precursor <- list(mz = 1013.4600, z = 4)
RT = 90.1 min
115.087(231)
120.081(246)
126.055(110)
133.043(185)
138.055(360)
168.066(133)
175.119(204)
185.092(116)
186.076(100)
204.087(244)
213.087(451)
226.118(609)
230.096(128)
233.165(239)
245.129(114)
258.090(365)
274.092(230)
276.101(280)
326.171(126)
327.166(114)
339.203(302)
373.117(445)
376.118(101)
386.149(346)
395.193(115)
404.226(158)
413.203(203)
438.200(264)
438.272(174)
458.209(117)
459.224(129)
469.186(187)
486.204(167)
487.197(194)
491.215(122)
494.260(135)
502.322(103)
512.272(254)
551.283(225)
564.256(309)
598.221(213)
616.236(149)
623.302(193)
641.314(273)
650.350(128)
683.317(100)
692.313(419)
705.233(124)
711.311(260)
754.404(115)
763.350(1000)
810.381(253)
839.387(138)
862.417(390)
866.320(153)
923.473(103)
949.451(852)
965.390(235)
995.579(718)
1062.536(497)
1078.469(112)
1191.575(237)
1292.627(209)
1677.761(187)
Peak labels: 175.119 y1 +R, 404.226 y3 +TQ, 564.256 y4 +C[+57.0215], 692.313 y5 +Q, 763.350 y6 +A, 862.417 y7 +V, 949.451 y8 +S, 1062.536 y9 +L, 1191.575 y10 +E, 1292.627 y11 +T, 1677.761 y14 +PC[+57.0215]Q, 839.387 y14^2, 491.215 b4, 866.320 b7 +MED, 965.390 b8 +V, 1078.469 b9 +L, 233.165 a2, 326.171 int. PDL, 339.203 int. PQI, 373.117 int. C[+57.0215]PD, 376.118 int. DME, 386.149 int. PC[+57.0215]Q, 438.200 int. PDPQ, 438.272 int. PQIV, 486.204 int. LC[+57.0215]PD, 487.197 int. PC[+57.0215]QT, 551.283 int. PDPQI, 616.236 int. PC[+57.0215]QTE, 650.350 int. PDPQIV, 711.311 int. PDLPC[+57.0215]Q, 120.081 imm. F, 133.043 imm. C(cam)
Proposed sequence: FIDDMEDVLC[+57.0215]PDPQIVC[+57.0215]PDLPC[+57.0215]QTELSVAQC[+57.0215]TQR picked at isotope +1
Estimated probability: 0.90
Also possible: n/a
Calculated monoisotopic mass: 4048.7985 Da; Intensity explained: 56%; Protein: Collagen alpha-2(VI) chain (COL6A2, P12110); Residues: 797-830; Taxon: Homo sapiens; Measured neutral mass: 4049.811 Da (M+1 peak); Order not fixed by the main ion series: F1-D4, M5-D7, C10-L20, P21-Q23, T32-Q33

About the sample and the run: This sample is of Homo sapiens origin. Conditions of this sample: material: cell culture supernatant; extract: secreted protein fraction; treatment: interleukin 1-beta; method: data-dependent LC-MS/MS, Q Exactive, label-free. Proteolysis: trypsin. Frag. method: HCD.